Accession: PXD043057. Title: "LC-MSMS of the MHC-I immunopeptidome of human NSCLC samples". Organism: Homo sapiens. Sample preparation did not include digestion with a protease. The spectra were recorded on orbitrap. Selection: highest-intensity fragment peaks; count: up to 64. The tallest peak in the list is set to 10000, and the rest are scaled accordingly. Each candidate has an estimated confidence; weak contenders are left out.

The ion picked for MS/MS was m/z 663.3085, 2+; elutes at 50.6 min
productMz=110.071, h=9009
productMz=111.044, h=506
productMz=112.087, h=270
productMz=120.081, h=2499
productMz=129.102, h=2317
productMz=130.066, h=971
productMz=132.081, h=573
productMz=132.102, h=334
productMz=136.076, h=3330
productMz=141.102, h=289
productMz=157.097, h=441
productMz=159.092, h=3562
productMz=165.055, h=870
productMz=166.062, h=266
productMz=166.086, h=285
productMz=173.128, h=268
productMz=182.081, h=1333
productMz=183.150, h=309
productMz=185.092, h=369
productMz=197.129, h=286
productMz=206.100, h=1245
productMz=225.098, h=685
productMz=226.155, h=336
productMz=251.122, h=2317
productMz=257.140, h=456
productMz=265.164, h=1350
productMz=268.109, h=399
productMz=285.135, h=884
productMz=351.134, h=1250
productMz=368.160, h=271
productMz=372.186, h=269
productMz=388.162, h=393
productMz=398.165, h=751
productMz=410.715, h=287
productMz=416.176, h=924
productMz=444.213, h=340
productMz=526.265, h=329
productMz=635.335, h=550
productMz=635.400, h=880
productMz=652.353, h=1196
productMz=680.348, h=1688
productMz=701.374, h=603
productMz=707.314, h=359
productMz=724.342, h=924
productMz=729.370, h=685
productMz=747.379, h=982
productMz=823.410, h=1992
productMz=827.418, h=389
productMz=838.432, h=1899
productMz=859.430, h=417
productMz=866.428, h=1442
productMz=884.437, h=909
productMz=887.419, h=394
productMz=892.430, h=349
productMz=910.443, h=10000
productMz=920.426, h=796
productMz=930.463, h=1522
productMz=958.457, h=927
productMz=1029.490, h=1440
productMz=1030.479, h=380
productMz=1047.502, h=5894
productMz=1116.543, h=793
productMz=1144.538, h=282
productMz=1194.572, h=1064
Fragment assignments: H immonium = 110.071; R-NH3 immonium = 112.087; F immonium = 120.081; Y immonium = 136.076; W immonium = 159.092; y1 = 182.081; int. HS = 225.098; a2 = 251.122; int. FH-CO = 257.140; int. FH = 285.135; y2 = 368.160; b3-H2O = 398.165; b3 = 416.176; b7²⁺ = 444.213; y5-NH3 = 707.314; y5 = 724.342; y6 = 823.410; a7 = 859.430; b7 = 887.419; y7-H2O = 892.430; y7 = 910.443; a8 = 930.463; b8 = 958.457; y8-H2O = 1029.490; y8-NH3 = 1030.479; y8 = 1047.502; a9 = 1116.543; b9 = 1144.538; y9 = 1194.572
Proposed peptide: MFHSVREAWY
Match confidence: 99%
Lower-ranked matches: none in contention
Modifications: none
Molecular formula: C62H84N16O15S
Theoretical neutral mass: 1324.6023 Da
Precursor mass error: +0.1 ppm
Intensity explained: 67%
Protein match: WD repeat and FYVE domain-containing protein 3 (WDFY3, Q8IZQ1)
Protein's organism: Homo sapiens
Observed mass: 1324.602 Da